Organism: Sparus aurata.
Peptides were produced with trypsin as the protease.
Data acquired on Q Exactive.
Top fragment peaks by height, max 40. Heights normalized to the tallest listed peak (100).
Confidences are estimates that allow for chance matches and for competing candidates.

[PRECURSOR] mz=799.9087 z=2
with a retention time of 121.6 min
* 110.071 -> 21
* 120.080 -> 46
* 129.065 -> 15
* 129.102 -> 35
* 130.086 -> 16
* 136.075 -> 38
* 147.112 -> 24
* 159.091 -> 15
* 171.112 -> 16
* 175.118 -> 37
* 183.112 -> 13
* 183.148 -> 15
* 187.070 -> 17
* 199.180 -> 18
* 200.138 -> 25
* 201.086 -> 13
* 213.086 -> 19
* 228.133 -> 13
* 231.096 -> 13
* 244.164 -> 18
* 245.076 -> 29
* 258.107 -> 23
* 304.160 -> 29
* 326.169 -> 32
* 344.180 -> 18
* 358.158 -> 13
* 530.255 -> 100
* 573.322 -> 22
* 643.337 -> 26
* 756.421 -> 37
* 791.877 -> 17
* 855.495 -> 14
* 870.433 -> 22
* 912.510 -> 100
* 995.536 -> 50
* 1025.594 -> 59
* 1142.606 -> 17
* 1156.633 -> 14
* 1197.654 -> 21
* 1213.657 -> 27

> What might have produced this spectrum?
#1 AGEQGMLGVLIPEER, probability 0.90

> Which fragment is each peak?
- 175.118: y(1)
- 304.160: y(2)
- 530.255: y(4)
- 643.337: y(5)
- 756.421: y(6)
- 855.495: y(7)
- 912.510: y(8)
- 1025.594: y(9)
- 1156.633: y(10)
- 1213.657: y(11)
- 129.065: b(2)
- 258.107: b(3)
- 171.112: int. LG
- 187.070: int. GE

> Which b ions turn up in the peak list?
b2 and b3.

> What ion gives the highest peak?
The signal at m/z 530.255 is annotated y(4): the last 4 residues (PEER), charge 1+.